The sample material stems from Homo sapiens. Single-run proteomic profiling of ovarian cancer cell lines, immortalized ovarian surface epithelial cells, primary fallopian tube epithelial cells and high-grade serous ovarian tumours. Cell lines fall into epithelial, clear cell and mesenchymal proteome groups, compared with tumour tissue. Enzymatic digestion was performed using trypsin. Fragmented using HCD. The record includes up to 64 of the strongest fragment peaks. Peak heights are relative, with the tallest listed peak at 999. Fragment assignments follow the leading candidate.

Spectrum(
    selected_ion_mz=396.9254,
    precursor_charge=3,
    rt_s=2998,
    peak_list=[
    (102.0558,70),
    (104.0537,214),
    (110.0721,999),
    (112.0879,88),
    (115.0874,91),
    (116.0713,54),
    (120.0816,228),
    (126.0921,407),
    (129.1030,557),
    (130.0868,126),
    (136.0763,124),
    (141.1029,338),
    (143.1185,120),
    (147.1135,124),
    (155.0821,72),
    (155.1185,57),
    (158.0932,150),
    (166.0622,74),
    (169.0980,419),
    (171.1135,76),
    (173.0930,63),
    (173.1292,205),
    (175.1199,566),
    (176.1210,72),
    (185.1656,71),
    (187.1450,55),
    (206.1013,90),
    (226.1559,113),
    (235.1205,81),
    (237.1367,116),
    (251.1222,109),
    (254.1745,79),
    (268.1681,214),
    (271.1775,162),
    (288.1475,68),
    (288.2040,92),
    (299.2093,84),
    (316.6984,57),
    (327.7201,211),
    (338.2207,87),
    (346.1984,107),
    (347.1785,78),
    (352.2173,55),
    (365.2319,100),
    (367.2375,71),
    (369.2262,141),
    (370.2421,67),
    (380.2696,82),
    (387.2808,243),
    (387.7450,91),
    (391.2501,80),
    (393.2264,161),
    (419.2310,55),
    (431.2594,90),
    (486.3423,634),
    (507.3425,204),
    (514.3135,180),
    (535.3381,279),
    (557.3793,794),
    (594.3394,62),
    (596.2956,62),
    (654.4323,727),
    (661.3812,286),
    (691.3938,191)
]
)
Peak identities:
- y1, 175.12
- y2, 288.20
- y4, 486.34
- y5, 557.38
- y6, 654.43
- y6^2+, 327.72
- b1, 171.11
- b2, 299.21
- b4, 535.34
- b5^2+, 316.70
- b6^2+, 352.22
- y1-NH3, 158.09
- y2-NH3, 271.18
- y3-NH3, 370.24
- b2-H2O^2+, 141.10
- b3-H2O, 380.27
- a1, 143.12
- a4, 507.34
- p-NH3^3+, 391.25
- internal PA, 169.10
- internal HP, 235.12
- internal VH, 237.14
- internal PAV, 268.17
- internal KVH, 365.23
- internal PAVV, 367.24
- imm. H, 110.07
- imm. R-NH3, 112.09
- y1 iso1, 176.12
Best hit: [Acetyl]-KKVHPAVVIR
Reliability: very high, 99%
Runners-up: n/a
Calculated monoisotopic mass: 1187.7503 Da
Precursor error: +3.5 ppm
Matched intensity: 59%
From protein: Large ribosomal subunit protein uL14 (RPL23, P62829)
Residues: 74-83
Observed mass: 1187.754 Da
Order taken from the database: V3-H4